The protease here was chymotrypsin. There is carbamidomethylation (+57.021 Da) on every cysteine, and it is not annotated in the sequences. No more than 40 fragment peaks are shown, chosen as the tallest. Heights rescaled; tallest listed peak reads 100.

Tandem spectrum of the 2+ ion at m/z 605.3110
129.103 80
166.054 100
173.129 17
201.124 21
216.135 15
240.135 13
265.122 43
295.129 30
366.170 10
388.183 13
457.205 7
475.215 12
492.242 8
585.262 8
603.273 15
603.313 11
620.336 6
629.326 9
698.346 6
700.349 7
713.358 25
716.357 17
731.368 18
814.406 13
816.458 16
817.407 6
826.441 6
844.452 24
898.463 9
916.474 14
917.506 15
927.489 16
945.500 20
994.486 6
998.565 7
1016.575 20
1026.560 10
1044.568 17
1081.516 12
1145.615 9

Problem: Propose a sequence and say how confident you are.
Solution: KSGDSKQITVM(+15.99)
Conf.: secure

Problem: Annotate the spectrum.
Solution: 166.054 (y1), 265.122 (y2), 366.170 (y3), 994.486 (y9), 1081.516 (y10), 216.135 (b2), 388.183 (b4), 475.215 (b5), 603.313 (b6), 731.368 (b7), 844.452 (b8), 945.500 (b9), 1044.568 (b10), 201.124 (y2-CH4SO), 457.205 (b5-H2O), 713.358 (b7-H2O), 826.441 (b8-H2O), 927.489 (b9-H2O), 1026.560 (b10-H2O), 816.458 (a8), 917.506 (a9), 1016.575 (a10)

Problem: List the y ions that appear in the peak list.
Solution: y1, y2, y3, y9 and y10.

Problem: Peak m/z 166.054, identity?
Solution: Ion: y1. m/z: 166.054. Corresponds to the last residue (M), charge 1+.

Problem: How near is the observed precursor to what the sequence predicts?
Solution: A theoretical m/z of 605.3108 puts the error at +0.3 ppm.

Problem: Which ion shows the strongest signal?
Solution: The ion y1 gives the peak at m/z 166.054; it corresponds to the last residue (M), charge 1+.